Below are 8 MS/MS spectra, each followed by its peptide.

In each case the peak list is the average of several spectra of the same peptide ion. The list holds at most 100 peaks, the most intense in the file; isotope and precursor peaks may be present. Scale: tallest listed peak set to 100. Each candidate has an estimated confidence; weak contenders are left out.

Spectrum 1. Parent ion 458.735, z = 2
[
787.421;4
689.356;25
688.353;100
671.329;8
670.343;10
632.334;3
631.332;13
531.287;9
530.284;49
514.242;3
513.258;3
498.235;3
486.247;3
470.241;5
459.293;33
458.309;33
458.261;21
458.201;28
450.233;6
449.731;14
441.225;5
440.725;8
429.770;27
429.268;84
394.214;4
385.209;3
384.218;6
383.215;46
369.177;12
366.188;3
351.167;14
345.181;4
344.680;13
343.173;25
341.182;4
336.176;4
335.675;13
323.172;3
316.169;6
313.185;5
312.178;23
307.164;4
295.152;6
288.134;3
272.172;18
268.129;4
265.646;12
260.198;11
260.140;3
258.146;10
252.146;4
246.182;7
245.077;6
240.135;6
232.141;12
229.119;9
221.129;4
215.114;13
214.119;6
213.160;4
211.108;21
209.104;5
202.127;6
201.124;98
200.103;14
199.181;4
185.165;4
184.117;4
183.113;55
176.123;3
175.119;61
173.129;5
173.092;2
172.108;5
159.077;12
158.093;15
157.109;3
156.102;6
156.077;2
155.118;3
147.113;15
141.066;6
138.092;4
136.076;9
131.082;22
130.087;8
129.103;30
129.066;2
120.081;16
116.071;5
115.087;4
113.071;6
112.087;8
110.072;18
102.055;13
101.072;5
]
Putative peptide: EVGTFAHR - firm
Molecular formula: C40H61N13O12
Peaks accounted for:
102.055 a1
110.072 immonium H
112.087 immonium R-NH3
120.081 immonium F
131.082 int GT-CO
141.066 int GT-H2O
157.109 y1-H2O
158.093 y1-NH3
159.077 int GT
175.119 y1
176.123 y1 13C
201.124 a2
202.127 a2 13C
209.104 int AH
211.108 b2-H2O
229.119 b2
258.146 a3
265.646 y4^2
268.129 b3-H2O
295.152 y2-NH3
307.164 y5-H2O^2
312.178 y2
313.185 y2 13C
316.169 y5^2
335.675 y6-H2O^2
336.176 y6-H2O^2 13C
344.680 y6^2
345.181 y6^2 13C
366.188 y3-NH3
369.177 b4-H2O
383.215 y3
384.218 y3 13C
385.209 y7-H2O^2
394.214 y7^2
449.731 p-H2O^2
450.233 p-H2O^2 13C
513.258 y4-NH3
530.284 y4
531.287 y4 13C
631.332 y5
632.334 y5 13C
670.343 y6-H2O
671.329 y6-NH3
688.353 y6
689.356 y6 13C
787.421 y7

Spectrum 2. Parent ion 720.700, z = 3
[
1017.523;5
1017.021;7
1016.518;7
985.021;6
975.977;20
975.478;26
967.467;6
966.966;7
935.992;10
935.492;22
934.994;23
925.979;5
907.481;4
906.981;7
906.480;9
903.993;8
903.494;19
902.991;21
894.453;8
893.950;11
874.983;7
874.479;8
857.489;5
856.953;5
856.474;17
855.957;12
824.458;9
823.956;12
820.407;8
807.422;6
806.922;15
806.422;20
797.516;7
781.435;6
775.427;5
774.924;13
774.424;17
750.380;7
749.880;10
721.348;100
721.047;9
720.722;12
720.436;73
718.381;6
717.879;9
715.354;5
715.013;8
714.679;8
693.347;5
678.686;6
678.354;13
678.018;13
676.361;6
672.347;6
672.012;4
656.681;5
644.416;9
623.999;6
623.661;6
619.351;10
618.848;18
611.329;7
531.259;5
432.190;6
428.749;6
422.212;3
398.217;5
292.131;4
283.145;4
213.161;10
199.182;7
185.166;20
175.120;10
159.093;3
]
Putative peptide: GAYGTVIM[+15.9949]DSRHPDTLLAAR - firm
Molecular formula: C92H150N28O30S
Peaks accounted for:
175.120 y1
185.166 int VI-CO
213.161 int VI
292.131 b3
428.749 y8^2
432.190 b5-H2O
531.259 b6-H2O
618.848 y11^2
619.351 y11^2 13C
623.661 y17^3
623.999 y17^3 13C
644.416 y6
676.361 y12^2
678.018 y18^3
678.354 y18^3 13C
678.686 y18^3 13C2
717.879 y13-CH4SO^2
718.381 y13-CH4SO^2 13C
749.880 y13^2
750.380 y13^2 13C
774.424 y14-CH4SO^2
774.924 y14-CH4SO^2 13C
775.427 y14-CH4SO^2 13C2
806.422 y14^2
806.922 y14^2 13C
807.422 y14^2 13C2
823.956 y15-CH4SO^2
824.458 y15-CH4SO^2 13C
855.957 y15^2
874.479 y16-CH4SO^2
874.983 y16-CH4SO^2 13C
902.991 y17-CH4SO^2
903.494 y17-CH4SO^2 13C
903.993 y17-CH4SO^2 13C2
906.480 y16^2
906.981 y16^2 13C
907.481 y16^2 13C2
925.979 y17-H2O^2
934.994 y17^2
935.492 y17^2 13C
935.992 y17^2 13C2
1016.518 y18^2
1017.021 y18^2 13C
1017.523 y18^2 13C2

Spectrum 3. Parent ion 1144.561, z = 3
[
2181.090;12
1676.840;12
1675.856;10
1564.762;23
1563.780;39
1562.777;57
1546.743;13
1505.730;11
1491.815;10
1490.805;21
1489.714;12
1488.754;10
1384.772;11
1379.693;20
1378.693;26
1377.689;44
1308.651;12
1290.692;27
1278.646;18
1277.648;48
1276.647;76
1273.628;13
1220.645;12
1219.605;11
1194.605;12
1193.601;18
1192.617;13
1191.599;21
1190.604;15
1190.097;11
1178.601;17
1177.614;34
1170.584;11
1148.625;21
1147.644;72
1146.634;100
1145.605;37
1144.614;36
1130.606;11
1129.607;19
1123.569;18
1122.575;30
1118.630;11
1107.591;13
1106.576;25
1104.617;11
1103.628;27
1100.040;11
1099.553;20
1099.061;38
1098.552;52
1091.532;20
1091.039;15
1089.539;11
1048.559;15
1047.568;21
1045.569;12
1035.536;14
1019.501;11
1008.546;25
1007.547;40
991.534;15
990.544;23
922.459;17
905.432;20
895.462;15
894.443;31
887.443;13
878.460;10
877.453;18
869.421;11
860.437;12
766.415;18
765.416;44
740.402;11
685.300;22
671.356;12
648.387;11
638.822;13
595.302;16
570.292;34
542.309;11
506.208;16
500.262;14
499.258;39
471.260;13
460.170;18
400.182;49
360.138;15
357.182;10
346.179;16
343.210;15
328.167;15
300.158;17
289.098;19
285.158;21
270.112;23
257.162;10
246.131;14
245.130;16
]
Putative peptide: ETLC[+57.0215]QALAYSVPSGDWYSLLAALNHEQAPAR - good
Molecular formula: C152H231N41O48S
Peaks accounted for:
343.210 y3
360.138 int C[+57.0215]QA
542.309 y5
671.356 y6
685.300 b6-H2O
869.421 b8-H2O
887.443 b8
905.432 y8-NH3
922.459 y8
1035.536 y9
1089.539 y10-NH3
1098.552 y20^2
1099.061 y20^2 13C
1099.553 y20^2 13C2
1100.040 y20^2 13C3
1106.576 y10
1107.591 y10 13C
1177.614 y11
1178.601 y11 13C
1191.599 y22^2
1290.692 y12
1308.651 y24^2
1490.805 y14
1491.815 y14 13C

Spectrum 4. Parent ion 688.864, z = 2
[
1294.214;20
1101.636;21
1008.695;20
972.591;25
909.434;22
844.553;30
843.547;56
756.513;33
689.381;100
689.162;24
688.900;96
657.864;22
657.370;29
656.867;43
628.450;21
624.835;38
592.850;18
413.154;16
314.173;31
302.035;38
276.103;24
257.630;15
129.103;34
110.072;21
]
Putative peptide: GAM[+15.9949]EESGAVLIKR - firm
Molecular formula: C57H101N17O20S
Peaks accounted for:
276.103 b3
624.835 y11^2
628.450 y5
656.867 p-CH4SO^2
657.370 p-CH4SO^2 13C
657.864 p-CH4SO^2 13C2
756.513 y7
843.547 y8
844.553 y8 13C
972.591 y9
1101.636 y10

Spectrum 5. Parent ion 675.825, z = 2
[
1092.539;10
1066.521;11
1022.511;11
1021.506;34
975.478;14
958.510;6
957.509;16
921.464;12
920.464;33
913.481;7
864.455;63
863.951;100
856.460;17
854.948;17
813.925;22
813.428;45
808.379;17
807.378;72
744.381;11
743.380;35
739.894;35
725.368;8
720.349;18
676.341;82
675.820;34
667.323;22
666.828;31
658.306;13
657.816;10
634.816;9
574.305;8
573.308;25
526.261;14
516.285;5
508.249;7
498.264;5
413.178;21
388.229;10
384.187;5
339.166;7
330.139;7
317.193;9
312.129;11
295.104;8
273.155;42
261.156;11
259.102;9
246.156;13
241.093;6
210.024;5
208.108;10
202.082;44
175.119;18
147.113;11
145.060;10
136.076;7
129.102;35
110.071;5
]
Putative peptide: GGGSATLSM[+15.9949]GQAAAR - firm
Molecular formula: C52H91N19O21S
Peaks accounted for:
175.119 y1
202.082 int GGS
241.093 b4-H2O
246.156 y2
259.102 b4
312.129 b5-H2O
317.193 y3
330.139 b5
388.229 y4
413.178 b6-H2O
516.285 y5
526.261 b7-H2O
573.308 y6
574.305 y6 13C
666.828 p-H2O^2
667.323 p-H2O^2 13C
675.820 p^2
720.349 y7
743.380 y8-CH4SO
744.381 y8-CH4SO 13C
807.378 y8
808.379 y8 13C
856.460 y9-CH4SO
920.464 y9
921.464 y9 13C
957.509 y10-CH4SO
958.510 y10-CH4SO 13C
1021.506 y10
1022.511 y10 13C
1092.539 y11

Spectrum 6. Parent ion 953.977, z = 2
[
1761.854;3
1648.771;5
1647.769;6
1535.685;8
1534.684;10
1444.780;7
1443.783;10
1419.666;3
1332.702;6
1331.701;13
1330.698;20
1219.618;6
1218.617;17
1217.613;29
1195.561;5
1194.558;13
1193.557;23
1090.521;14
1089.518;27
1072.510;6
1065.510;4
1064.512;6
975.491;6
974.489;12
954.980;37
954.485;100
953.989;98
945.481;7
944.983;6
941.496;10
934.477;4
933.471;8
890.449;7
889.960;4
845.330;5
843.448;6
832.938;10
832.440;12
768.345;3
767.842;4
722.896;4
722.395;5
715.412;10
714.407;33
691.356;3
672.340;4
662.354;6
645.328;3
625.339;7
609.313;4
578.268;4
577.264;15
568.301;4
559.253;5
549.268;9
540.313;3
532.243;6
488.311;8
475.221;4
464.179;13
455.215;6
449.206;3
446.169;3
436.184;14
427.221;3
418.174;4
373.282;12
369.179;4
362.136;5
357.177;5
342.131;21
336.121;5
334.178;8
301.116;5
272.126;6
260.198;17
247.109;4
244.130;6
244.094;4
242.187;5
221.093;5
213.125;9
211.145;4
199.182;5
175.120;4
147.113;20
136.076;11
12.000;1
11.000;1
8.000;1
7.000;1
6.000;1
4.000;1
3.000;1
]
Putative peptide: GADGYLLKDMEPEDLLK - firm
Molecular formula: C84H135N19O29S
Peaks accounted for:
136.076 immonium Y
147.113 y1
221.093 int GY
242.187 y2-H2O
244.094 b3
244.130 int KD
260.198 y2
301.116 b4
334.178 int GYL
336.121 int DGY
342.131 int PED
373.282 y3
436.184 a5
446.169 b5-H2O
449.206 int DGYL
455.215 int PEDL
464.179 b5
488.311 y4
549.268 a6
559.253 b6-H2O
568.301 int PEDLL
577.264 b6
578.268 b6 13C
609.313 y10^2
672.340 b7-H2O
714.407 y6
715.412 y6 13C
722.395 y12^2
722.896 y12^2 13C
767.842 b14^2
768.345 b14^2 13C
832.440 y14^2
832.938 y14^2 13C
843.448 y7
889.960 y15^2
890.449 y15^2 13C
933.471 b9
934.477 b9 13C
944.983 p-H2O^2
945.481 p-H2O^2 13C
953.989 p^2
954.485 p^2 13C
954.980 p^2 13C2
974.489 y8
975.491 y8 13C
1064.512 b10
1065.510 b10 13C
1089.518 y9
1090.521 y9 13C
1193.557 b11
1194.558 b11 13C
1195.561 b11 13C2
1217.613 y10
1218.617 y10 13C
1219.618 y10 13C2
1330.698 y11
1331.701 y11 13C
1332.702 y11 13C2
1443.783 y12
1444.780 y12 13C
1534.684 b14
1535.685 b14 13C
1647.769 b15
1648.771 b15 13C
1761.854 y15-NH3

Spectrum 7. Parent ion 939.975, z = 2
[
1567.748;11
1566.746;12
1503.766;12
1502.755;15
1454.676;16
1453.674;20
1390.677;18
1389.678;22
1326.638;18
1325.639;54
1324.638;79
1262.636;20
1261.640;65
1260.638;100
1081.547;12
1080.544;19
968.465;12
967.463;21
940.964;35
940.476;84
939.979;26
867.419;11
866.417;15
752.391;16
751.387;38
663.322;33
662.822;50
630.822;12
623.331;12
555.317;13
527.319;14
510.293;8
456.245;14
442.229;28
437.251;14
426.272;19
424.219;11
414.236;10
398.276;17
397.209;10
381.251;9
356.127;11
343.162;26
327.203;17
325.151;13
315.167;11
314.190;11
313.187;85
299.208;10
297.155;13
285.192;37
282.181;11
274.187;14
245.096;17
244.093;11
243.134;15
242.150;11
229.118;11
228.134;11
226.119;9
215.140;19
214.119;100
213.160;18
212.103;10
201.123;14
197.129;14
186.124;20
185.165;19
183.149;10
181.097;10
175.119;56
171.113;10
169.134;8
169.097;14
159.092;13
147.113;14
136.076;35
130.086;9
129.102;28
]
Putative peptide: GGVVIEPM[+15.9949]LTDQWYVR - firm
Molecular formula: C85H131N21O25S
Peaks accounted for:
136.076 immonium Y
159.092 immonium W
175.119 y1
185.165 int VI-CO
186.124 a3
197.129 int LT-H2O
213.160 int VI
214.119 b3
215.140 int LT
243.134 int IE
244.093 int DQ
245.096 int PM[+15.9949]
274.187 y2
285.192 a4
313.187 b4
314.190 b4 13C
398.276 a5
426.272 b5
437.251 y3
527.319 a6
555.317 b6
623.331 y4
630.822 y10-CH4SO^2
662.822 y10^2
663.322 y10^2 13C
751.387 y5
752.391 y5 13C
866.417 y6
867.419 y6 13C
939.979 p^2
967.463 y7
968.465 y7 13C
1080.544 y8
1081.547 y8 13C
1260.638 y10-CH4SO
1261.640 y10-CH4SO 13C
1262.636 y10-CH4SO 13C2
1324.638 y10
1325.639 y10 13C
1326.638 y10 13C2
1389.678 y11-CH4SO
1390.677 y11-CH4SO 13C
1453.674 y11
1454.676 y11 13C
1502.755 y12-CH4SO
1503.766 y12-CH4SO 13C

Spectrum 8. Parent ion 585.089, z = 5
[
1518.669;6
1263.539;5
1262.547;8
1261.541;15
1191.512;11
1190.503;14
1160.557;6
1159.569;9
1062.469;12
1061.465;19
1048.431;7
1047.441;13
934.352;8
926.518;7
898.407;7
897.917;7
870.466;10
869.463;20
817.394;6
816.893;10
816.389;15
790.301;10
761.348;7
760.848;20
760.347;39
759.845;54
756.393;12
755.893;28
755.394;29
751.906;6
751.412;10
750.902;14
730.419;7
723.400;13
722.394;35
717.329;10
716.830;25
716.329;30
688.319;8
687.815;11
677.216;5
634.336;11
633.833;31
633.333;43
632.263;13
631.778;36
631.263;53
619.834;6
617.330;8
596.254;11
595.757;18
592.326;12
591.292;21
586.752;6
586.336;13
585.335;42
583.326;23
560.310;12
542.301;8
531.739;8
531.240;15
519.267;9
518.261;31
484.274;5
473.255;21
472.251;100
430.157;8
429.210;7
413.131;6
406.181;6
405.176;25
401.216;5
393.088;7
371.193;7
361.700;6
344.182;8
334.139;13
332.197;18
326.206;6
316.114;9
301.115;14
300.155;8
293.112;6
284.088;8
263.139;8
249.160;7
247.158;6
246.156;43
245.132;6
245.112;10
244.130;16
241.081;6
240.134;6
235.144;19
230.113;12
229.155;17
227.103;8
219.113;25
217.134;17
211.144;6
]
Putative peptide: FAIIDAVNGEEYLSGLAEC[+57.0215]FHLPEAR - good
Molecular formula: C131H197N33O41S
Peaks accounted for:
219.113 b2
246.156 y2
247.158 y2 13C
300.155 int IDA
301.115 int NGE
316.114 int GEE
332.197 b3
361.700 y6^2
371.193 int GLAE
430.157 int NGEE
472.251 y4
473.255 y4 13C
542.301 b5-H2O
560.310 b5
722.394 y6
723.400 y6 13C
730.419 b7
869.463 y7
870.466 y7 13C
1159.569 b11
1160.557 b11 13C

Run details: Species: Escherichia coli. Ion dissociation was performed by HCD.